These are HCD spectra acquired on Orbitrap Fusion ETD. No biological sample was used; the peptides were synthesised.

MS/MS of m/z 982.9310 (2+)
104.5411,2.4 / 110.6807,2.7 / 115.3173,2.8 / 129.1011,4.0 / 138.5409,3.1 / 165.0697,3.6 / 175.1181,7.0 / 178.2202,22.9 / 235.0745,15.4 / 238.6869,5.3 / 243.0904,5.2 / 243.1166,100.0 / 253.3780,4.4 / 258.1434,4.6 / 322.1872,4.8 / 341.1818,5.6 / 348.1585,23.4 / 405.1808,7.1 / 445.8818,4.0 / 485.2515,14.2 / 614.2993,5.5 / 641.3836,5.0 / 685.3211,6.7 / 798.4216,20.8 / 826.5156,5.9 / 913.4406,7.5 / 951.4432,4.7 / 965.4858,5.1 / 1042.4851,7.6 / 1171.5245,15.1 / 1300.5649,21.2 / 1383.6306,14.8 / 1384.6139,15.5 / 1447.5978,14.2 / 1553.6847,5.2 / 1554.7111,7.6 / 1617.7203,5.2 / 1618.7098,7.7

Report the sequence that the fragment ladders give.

The 2+ precursor at m/z 982.9310 corresponds to a neutral mass of 1963.847 Da.

y series read C-terminus first; origin at water plus a proton (19.018):
y1 175.1181: +156.1003 = R
y2 322.1872: +147.0691 = F
y3 485.2515: +163.0643 = Y
y4 614.2993: +129.0478 = E
y5 685.3211: +71.0218 = A
y6 798.4216: +113.1005 = L/I
y7 913.4406: +115.0190 = D
y8 1042.4851: +129.0445 = E
y9 1171.5245: +129.0394 = E
y10 1300.5649: +129.0404 = E
y11 1447.5978: +147.0329 = M(+15.99)
y13 1617.7203: +170.1225 = maybe A + V, or G + L/I; order not shown
From the last y ion to the whole peptide (MH+): 347.13 = a gap, left open

b ladder, starting at 1.007 for a proton, read from the N-terminus:
b2 235.0745: +234.0672 = maybe M(+15.99) + S; order not shown
b3 348.1585: +113.0840 = L/I
b4 405.1808: +57.0223 = G

Across the two ladders, b 405.1808 to the complement of y 1447.5978: 113.08 = L/I

Partial sequence: [234.0672]LGLM[Oxidation]EEEDLAEYFR. Any L could be I.

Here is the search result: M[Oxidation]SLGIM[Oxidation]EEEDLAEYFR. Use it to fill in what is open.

- M[Oxidation]S: calculated 234.067, observed 234.0672
Calculated mass 1963.854 Da; observed 1963.847 Da.

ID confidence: 99%
Peak annotations:
175.1181 y1
322.1872 y2
485.2515 y3
614.2993 y4
685.3211 y5
798.4216 y6
913.4406 y7
1042.4851 y8
1171.5245 y9
1300.5649 y10
1447.5978 y11
1617.7203 y13
235.0745 b2
348.1585 b3
405.1808 b4
341.1818 b4-CH4SO
258.1434 internal SLG
1618.7098 y13 iso1